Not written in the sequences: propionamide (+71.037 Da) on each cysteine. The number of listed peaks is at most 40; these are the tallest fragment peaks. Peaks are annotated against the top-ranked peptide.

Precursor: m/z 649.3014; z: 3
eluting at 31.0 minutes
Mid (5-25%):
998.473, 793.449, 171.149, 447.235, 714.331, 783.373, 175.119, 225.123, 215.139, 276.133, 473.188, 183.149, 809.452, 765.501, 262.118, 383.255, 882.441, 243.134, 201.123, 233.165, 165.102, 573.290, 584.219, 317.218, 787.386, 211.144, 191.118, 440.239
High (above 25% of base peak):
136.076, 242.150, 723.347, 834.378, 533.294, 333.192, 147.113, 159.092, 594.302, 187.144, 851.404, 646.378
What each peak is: {"y1+ +K": 147.113, "y2+ +W": 333.192, "y3+ +N": 447.235, "y4+ +F": 594.302, "y5+ +E": 723.347, "y6+ +Q": 851.404, "y7+ +F": 998.473, "b2+ +LQ": 242.150, "b6+": 714.331, "y6-NH3+": 834.378, "b2-NH3+": 225.123, "internal LE-CO": 215.139, "internal LE": 243.134, "internal FN": 262.118, "internal FQ": 276.133, "internal LEDD": 473.188, "Imm-Y": 136.076, "Imm-W": 159.092}
Putative IDs:
* LQLEDDYAFQEFNWK (high)
PTMs: none
Theoretical neutral mass: 1944.8894 Da
Precursor error: -3.6 ppm
Intensity explained: 60%
Bond coverage: 9 of 14
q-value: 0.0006
Source protein: Spectrin alpha chain, erythrocytic 1 (SPTA1, P02549)
Position in protein: 1922-1936
Stretches of unproven order: L1-Q2, L3-D6, Y7-A8

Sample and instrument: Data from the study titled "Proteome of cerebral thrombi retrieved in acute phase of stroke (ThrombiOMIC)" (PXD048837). Origin (species): Homo sapiens. The sample: material: cerebral thrombus; clinical group: acute ischemic stroke with large vessel occlusion; treatment: mechanical thrombectomy; extract: gel portion 130-40 kDa, in-gel tryptic digest. The proteins had been digested by trypsin. The measurements used Q Exactive as the mass spectrometer and HCD for fragmentation.